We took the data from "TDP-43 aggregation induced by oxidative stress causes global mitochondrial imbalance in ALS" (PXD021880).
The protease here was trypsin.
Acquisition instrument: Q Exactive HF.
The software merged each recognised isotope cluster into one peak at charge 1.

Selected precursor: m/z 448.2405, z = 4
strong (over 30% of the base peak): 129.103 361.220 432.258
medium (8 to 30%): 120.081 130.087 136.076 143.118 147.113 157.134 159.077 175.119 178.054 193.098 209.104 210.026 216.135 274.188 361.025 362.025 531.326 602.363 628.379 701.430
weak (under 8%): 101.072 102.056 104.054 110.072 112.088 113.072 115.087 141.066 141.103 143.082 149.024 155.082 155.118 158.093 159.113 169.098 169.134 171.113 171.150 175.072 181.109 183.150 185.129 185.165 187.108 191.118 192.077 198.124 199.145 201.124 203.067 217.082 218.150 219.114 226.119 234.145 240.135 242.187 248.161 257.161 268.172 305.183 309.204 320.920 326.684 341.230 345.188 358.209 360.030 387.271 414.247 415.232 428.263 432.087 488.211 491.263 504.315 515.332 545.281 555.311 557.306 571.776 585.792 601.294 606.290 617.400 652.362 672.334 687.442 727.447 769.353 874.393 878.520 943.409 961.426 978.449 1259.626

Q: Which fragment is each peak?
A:
  175.119 y1 +R
  274.188 y2 +V
  361.220 y3 +S
  432.258 y4 +A
  531.326 y5 +V
  602.363 y6 +A
  701.430 y7 +V
  185.129 b2 +AL
  341.230 b3 +R
  428.263 b4 +S
  557.306 b5 +E
  672.334 b6 +D
  874.393 b8 +SD
  961.426 b9 +S
  1259.626 b12 +KVA
  158.093 y1-NH3
  257.161 y2-NH3
  414.247 y4-H2O
  415.232 y4-NH3
  943.409 b9-H2O
  585.792 b11-H2O++
  157.134 a2
  488.211 RSED internal
  102.056 imm. E
  112.088 imm. R-NH3

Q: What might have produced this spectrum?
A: ALRSEDSDSKVAVASVR, 99%

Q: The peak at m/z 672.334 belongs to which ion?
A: You are looking at b6 at m/z 672.334, which corresponds to the first 6 residues (ALRSED), charge 1+.

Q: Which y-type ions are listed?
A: y1, y2, y3, y4, y5, y6 and y7.

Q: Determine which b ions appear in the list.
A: b2, b3, b4, b5, b6, b8, b9 and b12.